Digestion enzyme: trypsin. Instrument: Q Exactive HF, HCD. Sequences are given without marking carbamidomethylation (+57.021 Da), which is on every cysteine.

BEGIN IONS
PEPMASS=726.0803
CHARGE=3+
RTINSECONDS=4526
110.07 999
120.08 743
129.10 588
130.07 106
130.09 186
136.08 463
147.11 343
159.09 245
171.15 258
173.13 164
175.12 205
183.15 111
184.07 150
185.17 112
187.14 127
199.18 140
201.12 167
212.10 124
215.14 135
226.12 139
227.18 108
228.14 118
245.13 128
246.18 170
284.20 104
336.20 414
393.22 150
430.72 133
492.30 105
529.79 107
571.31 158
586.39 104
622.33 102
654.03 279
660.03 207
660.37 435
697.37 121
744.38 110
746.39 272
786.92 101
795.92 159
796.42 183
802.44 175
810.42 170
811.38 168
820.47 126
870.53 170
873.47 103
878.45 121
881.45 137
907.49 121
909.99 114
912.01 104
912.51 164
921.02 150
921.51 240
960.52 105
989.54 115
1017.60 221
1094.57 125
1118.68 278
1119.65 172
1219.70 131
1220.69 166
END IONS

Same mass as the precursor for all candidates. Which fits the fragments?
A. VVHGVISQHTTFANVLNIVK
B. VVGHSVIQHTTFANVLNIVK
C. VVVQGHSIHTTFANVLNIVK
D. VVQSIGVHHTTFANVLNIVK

VVHGVISQHTTFANVLNIVK, candidate A. Matched ions (b and y): 16 for A, 13 for B, 12 for C and 12 for D.

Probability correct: 99%
Explained peaks: 110.07 immonium H, 120.08 immonium F, 129.10 y1-H2O, 130.09 y1-NH3, 147.11 y1, 171.15 a2, 173.13 int. IS-CO, 201.12 int. IS, 228.14 int. LN, 246.18 y2, 336.20 b3, 393.22 b4, 492.30 b5, 529.79 b10++, 571.31 b11-H2O++, 586.39 y5, 660.03 y18+++, 660.37 y18+++ isotope, 746.39 b14++, 786.92 b15-H2O++, 795.92 b15++, 796.42 b15++ isotope, 802.44 b8-H2O, 820.47 b8, 870.53 y8, 912.01 y17-H2O++, 912.51 y17-NH3++, 921.02 y17++, 921.51 y17++ isotope, 989.54 y18++, 1017.60 y9, 1118.68 y10, 1219.70 y11